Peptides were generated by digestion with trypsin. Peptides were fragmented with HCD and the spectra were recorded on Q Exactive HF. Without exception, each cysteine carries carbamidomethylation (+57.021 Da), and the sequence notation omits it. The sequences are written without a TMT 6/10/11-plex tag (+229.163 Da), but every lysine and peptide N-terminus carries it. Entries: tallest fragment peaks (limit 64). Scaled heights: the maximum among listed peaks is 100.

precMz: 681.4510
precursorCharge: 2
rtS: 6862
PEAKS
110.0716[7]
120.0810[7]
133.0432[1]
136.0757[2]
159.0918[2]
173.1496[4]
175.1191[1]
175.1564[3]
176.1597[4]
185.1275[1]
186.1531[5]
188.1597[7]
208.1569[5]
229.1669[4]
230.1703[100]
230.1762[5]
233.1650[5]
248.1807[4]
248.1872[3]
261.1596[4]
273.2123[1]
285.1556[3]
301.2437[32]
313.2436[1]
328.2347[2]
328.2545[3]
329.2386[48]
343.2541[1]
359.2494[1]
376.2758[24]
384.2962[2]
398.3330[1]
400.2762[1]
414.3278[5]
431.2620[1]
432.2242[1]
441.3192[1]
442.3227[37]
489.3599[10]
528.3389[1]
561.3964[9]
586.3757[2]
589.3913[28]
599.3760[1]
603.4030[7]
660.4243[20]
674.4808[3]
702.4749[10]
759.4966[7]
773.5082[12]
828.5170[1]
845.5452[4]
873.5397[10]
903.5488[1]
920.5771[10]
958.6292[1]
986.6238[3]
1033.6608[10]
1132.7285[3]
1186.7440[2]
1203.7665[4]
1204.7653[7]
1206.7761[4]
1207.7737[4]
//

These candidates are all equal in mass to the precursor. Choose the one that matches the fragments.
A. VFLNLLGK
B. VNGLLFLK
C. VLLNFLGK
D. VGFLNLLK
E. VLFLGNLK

E. The b and y ions that match come to 6 for A, 6 for B, 6 for C, 6 for D and 14 for E.

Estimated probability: 99%
Identified fragments: immonium F (120.0810), whole tag (230.1703), int LF-CO (233.1650), int LF (261.1596), int LGN (285.1556), a1 (301.2437), b1 (329.2386), y1-NH3 (359.2494), y1 (376.2758), a2 (414.3278), int LFLG (431.2620), int FLGN (432.2242), b2 (442.3227), y2 (489.3599), a3 (561.3964), y3-NH3 (586.3757), b3 (589.3913), y3 (603.4030), y4 (660.4243), a4 (674.4808), b4 (702.4749), b5 (759.4966), y5 (773.5082), a6 (845.5452), b6 (873.5397), y6-NH3 (903.5488), y6 (920.5771), a7 (958.6292), b7 (986.6238), y7 (1033.6608)